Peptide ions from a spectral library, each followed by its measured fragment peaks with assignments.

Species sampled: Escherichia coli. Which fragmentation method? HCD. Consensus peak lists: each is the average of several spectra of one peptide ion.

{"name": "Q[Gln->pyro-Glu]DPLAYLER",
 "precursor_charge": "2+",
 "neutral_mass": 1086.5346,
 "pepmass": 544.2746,
 "x": [324.120, 651.347, 580.310, 175.119, 417.247, 183.149, 437.204, 120.081, 409.209, 715.412, 136.076, 764.430, 808.438, 211.144, 304.163, 287.136, 302.675, 129.103, 209.056, 275.082, 508.240, 143.118, 269.125, 215.139, 228.134, 204.135, 296.125, 158.093, 159.092, 282.183, 400.221, 201.124, 317.219, 207.113, 173.129, 147.113, 249.161, 177.103, 185.129, 243.135, 130.087, 200.140, 130.066, 199.180, 171.113, 157.134],
 "I": [100, 75, 71, 53, 47, 39, 34, 29, 26, 19, 19, 18, 15, 14, 12, 11, 11, 10, 10, 9, 8, 7, 7, 7, 7, 7, 6, 6, 6, 6, 6, 6, 6, 6, 6, 5, 5, 5, 5, 5, 5, 4, 4, 4, 4, 3],
 "label": ["b3", "y5", "y4", "y1", "y3", "internal PL-CO", "b4", "", "a4", "", "Imm-Y", "y6", "", "internal PL", "y2", "y2-NH3", "", "", "b2-H2O", "", "b5", "", "", "internal LE-CO", "", "", "a3", "y1-NH3", "", "internal PLA", "y3-NH3", "", "", "", "", "", "", "", "internal LA", "internal LE", "", "", "", "", "", "internal LA-CO"]}
Match confidence: near certain

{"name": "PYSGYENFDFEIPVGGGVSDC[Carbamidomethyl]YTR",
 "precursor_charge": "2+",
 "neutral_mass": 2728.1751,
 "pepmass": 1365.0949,
 "x": [1267.573, 1071.451, 599.261, 1514.870, 1513.874, 1073.422, 1380.659, 697.279, 233.128, 540.244, 136.076, 801.323, 755.468, 175.120, 1657.756, 1349.526, 348.156, 719.379, 1771.823, 1014.442, 1656.787, 1509.719, 958.409, 261.124, 811.331, 340.162, 441.211, 568.243, 1462.633, 794.313, 957.420, 423.204, 702.348, 405.180, 140.835, 1510.695, 1249.579, 226.119, 679.279, 1250.544, 1170.526, 766.307, 387.167, 1099.484, 302.506, 1056.421, 120.081, 919.438, 900.421, 1005.615, 959.396, 1267.271, 1631.830, 1463.610, 151.743, 759.409, 140.948, 1918.894, 1919.866, 156.076, 941.403, 2033.925, 129.102, 536.287],
 "I": [100, 21, 16, 15, 14, 10, 10, 10, 9, 7, 7, 7, 6, 6, 6, 6, 6, 6, 5, 5, 5, 5, 5, 5, 5, 4, 4, 4, 4, 4, 4, 4, 4, 4, 4, 3, 3, 3, 3, 3, 3, 3, 3, 3, 2, 2, 2, 2, 2, 2, 2, 2, 2, 2, 2, 2, 2, 2, 2, 2, 2, 2, 2, 2],
 "label": ["y12", "y10", "y4", "", "", "b9", "y13", "b6", "a2", "a5", "Imm-Y", "y6", "", "y1", "", "b11", "b3", "", "y16", "y9", "y15", "y14", "b8", "b2", "b7", "", "", "b5", "b12", "b7-NH3", "y8", "", "", "b4", "", "", "y12-H2O", "", "b6-H2O", "y12-NH3", "y11", "", "b4-H2O", "", "", "b9-NH3", "Imm-F", "", "y7", "", "b8 isotope", "", "", "", "", "", "", "y17", "y17 isotope", "", "b8-NH3", "", "", ""]}
Match confidence: near certain

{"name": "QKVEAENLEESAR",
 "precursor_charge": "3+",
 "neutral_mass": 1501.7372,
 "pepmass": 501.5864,
 "x": [591.274, 462.231, 175.119, 333.189, 129.103, 239.114, 102.055, 573.264, 147.113, 704.358, 494.255, 483.239, 110.072, 444.219, 799.395, 515.320, 790.341, 782.371, 392.757, 240.135, 493.763, 217.082, 781.385, 158.093, 394.243, 246.157, 130.087, 185.165, 243.134, 818.397, 200.140, 173.092, 263.139, 215.139, 539.282, 260.197, 239.151, 234.145, 668.331, 667.342, 159.077, 546.301, 503.296, 136.076, 771.390, 268.141, 468.245, 339.203, 392.255, 395.675, 284.088, 101.072, 720.370, 242.150, 244.166, 189.087, 452.217, 425.228, 183.113, 573.324, 391.196, 643.274, 113.071, 346.184],
 "I": [100, 90, 45, 39, 39, 29, 28, 24, 23, 22, 15, 15, 15, 14, 14, 13, 13, 13, 13, 12, 12, 11, 11, 11, 10, 10, 10, 10, 9, 9, 9, 9, 9, 9, 9, 9, 8, 8, 8, 8, 8, 8, 8, 8, 8, 7, 7, 7, 7, 7, 7, 7, 7, 7, 6, 6, 6, 6, 6, 6, 6, 6, 6, 6],
 "label": ["y5", "y4", "y1", "y3", "", "", "Imm-E", "y5-H2O", "", "y6", "", "", "", "y4-H2O", "b7", "", "", "b7-NH3", "", "b2-NH3", "", "internal ES", "b7-H2O", "y1-NH3", "", "y2", "", "", "internal LE", "y7", "", "", "", "internal LE-CO", "b5-NH3", "", "b2-H2O", "", "b6-NH3", "b6-H2O", "internal SA", "", "", "", "a7", "", "b4-NH3", "b3-NH3", "", "", "", "a1", "", "", "", "internal ES-CO", "", "", "", "", "b7-H2O++", "", "", ""]}
Match confidence: near certain